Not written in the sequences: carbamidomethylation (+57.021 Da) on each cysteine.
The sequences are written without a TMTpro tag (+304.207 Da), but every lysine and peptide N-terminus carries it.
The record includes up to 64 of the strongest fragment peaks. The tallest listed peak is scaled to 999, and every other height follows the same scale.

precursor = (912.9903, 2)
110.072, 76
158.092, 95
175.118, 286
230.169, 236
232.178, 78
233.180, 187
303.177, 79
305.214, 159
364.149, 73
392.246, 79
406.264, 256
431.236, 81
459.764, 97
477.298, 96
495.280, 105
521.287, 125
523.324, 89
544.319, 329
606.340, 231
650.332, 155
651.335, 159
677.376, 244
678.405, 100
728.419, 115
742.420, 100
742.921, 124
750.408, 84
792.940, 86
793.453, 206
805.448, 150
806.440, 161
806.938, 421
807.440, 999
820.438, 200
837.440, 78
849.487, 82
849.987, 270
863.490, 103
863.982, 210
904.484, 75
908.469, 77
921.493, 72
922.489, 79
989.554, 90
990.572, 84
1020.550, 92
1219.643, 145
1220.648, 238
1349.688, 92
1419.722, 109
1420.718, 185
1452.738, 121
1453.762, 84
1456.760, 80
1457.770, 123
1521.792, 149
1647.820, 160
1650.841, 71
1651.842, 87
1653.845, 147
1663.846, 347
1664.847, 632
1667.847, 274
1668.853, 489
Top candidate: TAEAQLAYELQGAR
Confidence: 0.99
PTMs: only the fixed ones
Theoretical neutral mass: 1823.9702 Da
Precursor mass error: -2.3 ppm
Share of listed intensity explained: 24%
Backbone bonds with an ion: 10 of 13
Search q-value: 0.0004
Source protein: Flotillin-2 (FLOT2, Q14254)
Organism: Homo sapiens
Observed mass: 1823.966 Da
Residues whose order the peaks leave open: L6-A7, Y8-E9, G12-A13
Matched peaks:
* 544.319 = y5
* 175.118 = y1
* 406.264 = b1
* 677.376 = b4
* 606.340 = b3
* 1420.718 = y13 M+1
* 305.214 = cleaved tag
* 1219.643 = y11
* 1419.722 = y13
* 477.298 = b2
* 158.092 = y1-NH3
* 1020.550 = y9
* 989.554 = b7
* 431.236 = y4
* 303.177 = y3
* 904.484 = parent-NH3++
* 364.149 = int(AYE)

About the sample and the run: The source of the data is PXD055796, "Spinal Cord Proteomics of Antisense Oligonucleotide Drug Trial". This one is from Homo sapiens. Sample details: run type: fraction series; material: spinal cord tissue; extract: high-pH reversed-phase peptide fraction; fraction: 58. The protease here was trypsin. Instrument: Orbitrap Astral (fragmentation by HCD).